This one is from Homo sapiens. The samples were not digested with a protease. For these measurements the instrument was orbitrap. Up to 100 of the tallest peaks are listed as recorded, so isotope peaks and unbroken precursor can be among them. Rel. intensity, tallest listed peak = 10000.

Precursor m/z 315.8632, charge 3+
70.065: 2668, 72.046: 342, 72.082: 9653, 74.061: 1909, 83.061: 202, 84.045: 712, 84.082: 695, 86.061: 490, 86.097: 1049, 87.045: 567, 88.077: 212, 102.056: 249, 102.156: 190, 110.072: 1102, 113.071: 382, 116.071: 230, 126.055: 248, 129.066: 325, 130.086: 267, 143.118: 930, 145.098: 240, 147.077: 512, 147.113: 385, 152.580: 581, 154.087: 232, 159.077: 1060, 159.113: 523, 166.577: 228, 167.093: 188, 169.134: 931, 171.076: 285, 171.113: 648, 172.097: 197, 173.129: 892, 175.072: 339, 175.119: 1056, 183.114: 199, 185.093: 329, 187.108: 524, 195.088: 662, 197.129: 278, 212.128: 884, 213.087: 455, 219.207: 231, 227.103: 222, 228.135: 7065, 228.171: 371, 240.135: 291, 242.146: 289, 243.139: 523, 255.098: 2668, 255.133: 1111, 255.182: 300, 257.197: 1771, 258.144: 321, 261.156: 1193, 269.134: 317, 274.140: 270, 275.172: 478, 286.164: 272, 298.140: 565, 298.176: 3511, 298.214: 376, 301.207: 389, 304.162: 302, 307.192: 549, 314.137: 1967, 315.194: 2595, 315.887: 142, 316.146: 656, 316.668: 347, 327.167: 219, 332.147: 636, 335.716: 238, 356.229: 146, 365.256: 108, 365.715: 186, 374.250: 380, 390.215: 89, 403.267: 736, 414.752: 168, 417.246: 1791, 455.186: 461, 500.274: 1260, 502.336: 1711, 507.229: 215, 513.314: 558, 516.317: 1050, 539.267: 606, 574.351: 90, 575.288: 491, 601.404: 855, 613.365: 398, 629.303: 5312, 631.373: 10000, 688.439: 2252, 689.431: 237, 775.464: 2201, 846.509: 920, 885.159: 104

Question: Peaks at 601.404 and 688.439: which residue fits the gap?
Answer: That is a gap of 87.035, so it matches serine (S) (residue mass 87.032).

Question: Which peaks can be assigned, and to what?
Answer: 72.082 = imm V; 688.439 = y6; 775.464 = y7; 74.061 = y1^2+; 502.336 = y4; 143.118 = a2; 846.509 = y8; 601.404 = y5; 403.267 = y3; 84.045 = imm Q-NH3; 84.082 = imm K-NH3; 171.113 = b2; 275.172 = y2; 301.207 = y5^2+; 147.113 = y1; 258.144 = b3; 240.135 = b3-H2O; 274.140 = int. SSV; 130.086 = y1-NH3; 335.716 = y6-H2O^2+; 327.167 = b4-H2O; 414.752 = y8-H2O^2+; 356.229 = int. VKQ

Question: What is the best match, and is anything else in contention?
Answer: VASSVVKQK [confident, 99%]